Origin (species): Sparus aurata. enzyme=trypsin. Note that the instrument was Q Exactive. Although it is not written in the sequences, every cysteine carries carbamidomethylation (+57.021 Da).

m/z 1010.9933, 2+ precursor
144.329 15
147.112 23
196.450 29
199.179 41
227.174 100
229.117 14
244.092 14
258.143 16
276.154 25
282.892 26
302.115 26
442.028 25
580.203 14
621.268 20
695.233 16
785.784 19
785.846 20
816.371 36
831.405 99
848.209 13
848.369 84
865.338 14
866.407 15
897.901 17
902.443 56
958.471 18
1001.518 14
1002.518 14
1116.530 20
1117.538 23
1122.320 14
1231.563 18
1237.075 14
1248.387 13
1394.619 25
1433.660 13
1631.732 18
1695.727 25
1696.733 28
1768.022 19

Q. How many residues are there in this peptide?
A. Peptide length = 18 residues.

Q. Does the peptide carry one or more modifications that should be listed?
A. Yes, it has oxidation on M6.

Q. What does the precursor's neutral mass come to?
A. Applying (m/z − 1.00728) × 2 yields 2019.972 Da.

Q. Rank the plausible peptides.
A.
1. ILVPGM(ox)YDDVAPLTDEEK	0.98

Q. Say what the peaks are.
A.
147.112,y1
276.154,y2
621.268,y5
831.405,y7
902.443,y8
1001.518,y9
1116.530,y10
1231.563,y11
1394.619,y12
1695.727,y15
848.369,y15(2+)
897.901,y16(2+)
227.174,b2
258.143,y2-18
1631.732,y15-64
816.371,y15-64(2+)
199.179,a2
302.115,int(PGM(ox))
580.203,int(PGM(ox)YD)
695.233,int(PGM(ox)YDD)
1002.518,y9+i
1117.538,y10+i
1696.733,y15+i

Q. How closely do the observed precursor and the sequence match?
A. +0.5 ppm, based on a calculated m/z of 1010.9928.

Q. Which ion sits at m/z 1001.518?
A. What appears at m/z 1001.518 is y9, namely the last 9 residues (VAPLTDEEK), charge 1+.

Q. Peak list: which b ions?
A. b2.